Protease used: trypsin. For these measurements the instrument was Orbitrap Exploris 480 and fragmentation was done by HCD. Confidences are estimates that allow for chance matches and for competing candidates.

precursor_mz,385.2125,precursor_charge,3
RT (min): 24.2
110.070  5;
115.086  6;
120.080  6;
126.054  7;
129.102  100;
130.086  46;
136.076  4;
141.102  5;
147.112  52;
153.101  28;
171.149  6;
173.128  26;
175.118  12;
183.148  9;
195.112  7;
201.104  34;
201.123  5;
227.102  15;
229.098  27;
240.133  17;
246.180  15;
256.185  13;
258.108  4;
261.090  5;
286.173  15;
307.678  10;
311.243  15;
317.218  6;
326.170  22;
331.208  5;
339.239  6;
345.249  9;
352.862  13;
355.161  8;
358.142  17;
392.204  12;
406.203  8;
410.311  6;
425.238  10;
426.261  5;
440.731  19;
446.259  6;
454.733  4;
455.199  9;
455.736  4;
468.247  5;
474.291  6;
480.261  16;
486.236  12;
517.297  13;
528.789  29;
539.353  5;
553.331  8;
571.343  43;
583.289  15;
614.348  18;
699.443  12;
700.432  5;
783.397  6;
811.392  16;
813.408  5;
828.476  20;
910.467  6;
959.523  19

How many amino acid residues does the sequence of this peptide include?
Number of residues: 10.

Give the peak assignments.
| m/z | ion |
|---|---|
| 147.112 | y1 |
| 246.180 | y2 |
| 345.249 | y3 |
| 173.128 | y3++ |
| 474.291 | y4 |
| 571.343 | y5 |
| 286.173 | y5++ |
| 699.443 | y6 |
| 828.476 | y7 |
| 959.523 | y8 |
| 480.261 | y8++ |
| 528.789 | y9++ |
| 352.862 | y9+++ |
| 195.112 | b2 |
| 455.199 | b4 |
| 583.289 | b5 |
| 454.733 | b8++ |
| 129.102 | y1-H2O |
| 130.086 | y1-NH3 |
| 553.331 | y5-H2O |
| 326.170 | int. PEV |
| 358.142 | int. PME |
| 425.238 | int. PEVV |
| 486.236 | int. PMEK |

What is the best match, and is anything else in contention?
PPMEKPEVVK
Conf.: 99%